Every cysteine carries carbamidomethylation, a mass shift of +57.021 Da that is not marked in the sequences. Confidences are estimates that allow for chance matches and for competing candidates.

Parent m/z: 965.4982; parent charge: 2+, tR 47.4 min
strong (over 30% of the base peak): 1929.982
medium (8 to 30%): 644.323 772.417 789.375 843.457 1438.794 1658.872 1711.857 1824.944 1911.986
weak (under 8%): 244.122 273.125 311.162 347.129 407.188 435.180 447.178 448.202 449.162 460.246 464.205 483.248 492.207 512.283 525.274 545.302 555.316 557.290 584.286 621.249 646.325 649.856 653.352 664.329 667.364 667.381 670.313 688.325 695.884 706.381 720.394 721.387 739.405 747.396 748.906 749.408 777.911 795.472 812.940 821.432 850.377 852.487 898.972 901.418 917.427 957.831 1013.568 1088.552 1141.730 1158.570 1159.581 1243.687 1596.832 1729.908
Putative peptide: AEAYGPVTQGIAKPVNDLS (high, 99%)
Precursor error: -1.3 ppm | Backbone bonds with an ion: 13 of 18 | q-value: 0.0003 | Neutral mass: 1928.982 Da | Termini: one end was not made by the enzyme | Residues whose order the peaks leave open: A1-E2, Y4-G5, P6-V7, G10-I11, P14-V15
Peak assignments: y4+ at 448.20, b5+ at 492.21, y6+ at 644.32, b7-H2O+ at 670.31, b7+ at 688.33, y15-H2O++ at 739.41, y7+ at 772.42, b8+ at 789.38, y16-NH3++ at 821.43, y8+ at 843.46, b9+ at 917.43, y10+ at 1013.57, b12+ at 1158.57, b12+ isotope at 1159.58, y14+ at 1438.79, b16+ at 1596.83, y16+ at 1658.87, b17+ at 1711.86, y17+ at 1729.91, b18+ at 1824.94, prec+ at 1929.98

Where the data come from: The protease used was trypsin.